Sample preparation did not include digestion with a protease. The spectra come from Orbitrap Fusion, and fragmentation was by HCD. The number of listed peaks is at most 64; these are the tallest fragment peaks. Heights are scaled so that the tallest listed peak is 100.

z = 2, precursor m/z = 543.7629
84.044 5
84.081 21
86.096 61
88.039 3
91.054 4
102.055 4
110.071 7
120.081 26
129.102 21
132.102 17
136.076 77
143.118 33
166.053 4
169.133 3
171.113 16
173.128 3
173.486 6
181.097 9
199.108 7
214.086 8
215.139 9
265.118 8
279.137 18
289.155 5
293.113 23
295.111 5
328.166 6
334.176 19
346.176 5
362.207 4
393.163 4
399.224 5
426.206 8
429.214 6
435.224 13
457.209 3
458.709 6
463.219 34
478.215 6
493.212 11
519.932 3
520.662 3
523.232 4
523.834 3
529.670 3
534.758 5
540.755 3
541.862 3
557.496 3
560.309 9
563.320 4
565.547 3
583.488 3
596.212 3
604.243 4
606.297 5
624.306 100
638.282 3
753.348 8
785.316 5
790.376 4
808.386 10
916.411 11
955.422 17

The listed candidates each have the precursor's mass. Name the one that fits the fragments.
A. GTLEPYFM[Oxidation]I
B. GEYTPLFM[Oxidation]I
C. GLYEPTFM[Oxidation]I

Answer C: GLYEPTFM[Oxidation]I.

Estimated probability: 99%
Fragment matches:
m/z 84.044: imm. E-H2O
m/z 86.096: imm. L/I
m/z 102.055: imm. E
m/z 120.081: imm. F
m/z 132.102: y1
m/z 136.076: imm. Y
m/z 143.118: a2
m/z 171.113: b2
m/z 181.097: int(PT-H2O)
m/z 199.108: int(PT)
m/z 215.139: y2-CH4SO
m/z 265.118: int(YE-CO)
m/z 279.137: y2
m/z 293.113: int(YE)
m/z 295.111: int(FM[Oxidation])
m/z 328.166: int(PTF-H2O)
m/z 334.176: b3
m/z 346.176: int(PTF)
m/z 362.207: y3-CH4SO
m/z 426.206: y3
m/z 435.224: a4
m/z 463.219: b4
m/z 493.212: int(PTFM[Oxidation])
m/z 534.758: p-H2O++
m/z 560.309: y5-CH4SO
m/z 606.297: y5-H2O
m/z 624.306: y5
m/z 753.348: y6
m/z 790.376: b7-H2O
m/z 808.386: b7
m/z 916.411: y7
m/z 955.422: b8